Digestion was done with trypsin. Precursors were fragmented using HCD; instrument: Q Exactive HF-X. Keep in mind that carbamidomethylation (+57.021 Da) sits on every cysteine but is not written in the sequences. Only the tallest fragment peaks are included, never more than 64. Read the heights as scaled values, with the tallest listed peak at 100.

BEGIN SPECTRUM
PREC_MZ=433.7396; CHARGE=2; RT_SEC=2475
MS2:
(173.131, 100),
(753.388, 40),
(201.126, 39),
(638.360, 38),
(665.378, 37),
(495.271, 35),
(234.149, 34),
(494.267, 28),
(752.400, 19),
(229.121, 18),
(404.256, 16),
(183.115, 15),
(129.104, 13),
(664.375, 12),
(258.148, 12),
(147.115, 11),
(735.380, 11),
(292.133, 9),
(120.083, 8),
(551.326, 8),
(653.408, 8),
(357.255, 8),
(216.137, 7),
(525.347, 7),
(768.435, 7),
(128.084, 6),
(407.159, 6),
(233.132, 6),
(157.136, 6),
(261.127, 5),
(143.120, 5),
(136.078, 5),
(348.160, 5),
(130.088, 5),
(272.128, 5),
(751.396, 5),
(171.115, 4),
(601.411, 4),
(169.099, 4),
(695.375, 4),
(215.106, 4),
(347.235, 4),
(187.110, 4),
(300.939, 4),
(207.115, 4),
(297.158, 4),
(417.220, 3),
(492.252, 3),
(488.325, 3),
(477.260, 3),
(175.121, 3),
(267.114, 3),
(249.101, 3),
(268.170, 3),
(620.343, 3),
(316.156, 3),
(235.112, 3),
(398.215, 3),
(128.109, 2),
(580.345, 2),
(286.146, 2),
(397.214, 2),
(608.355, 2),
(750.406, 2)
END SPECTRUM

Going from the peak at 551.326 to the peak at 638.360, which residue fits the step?
Peak-to-peak difference 87.034; matches serine (S), residue mass 87.032.

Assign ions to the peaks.
| m/z | ion |
|---|---|
| 147.115 | y1 +K |
| 234.149 | y2 +S |
| 347.235 | y3 +L |
| 404.256 | y4 +G |
| 551.326 | y5 +F |
| 638.360 | y6 +S |
| 753.388 | y7 +D |
| 229.121 | b2 +LD |
| 316.156 | b3 +S |
| 129.104 | y1-H2O |
| 130.088 | y1-NH3 |
| 216.137 | y2-H2O |
| 620.343 | y6-H2O |
| 735.380 | y7-H2O |
| 201.126 | a2 |
| 258.148 | int(GLS) |
| 292.133 | int(SFG) |
| 407.159 | int(DSFG) |
| 120.083 | immonium F |

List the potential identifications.
#1 LDSFGLSK - 99%

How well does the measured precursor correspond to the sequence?
Calc. m/z 433.7345, error +11.7 ppm.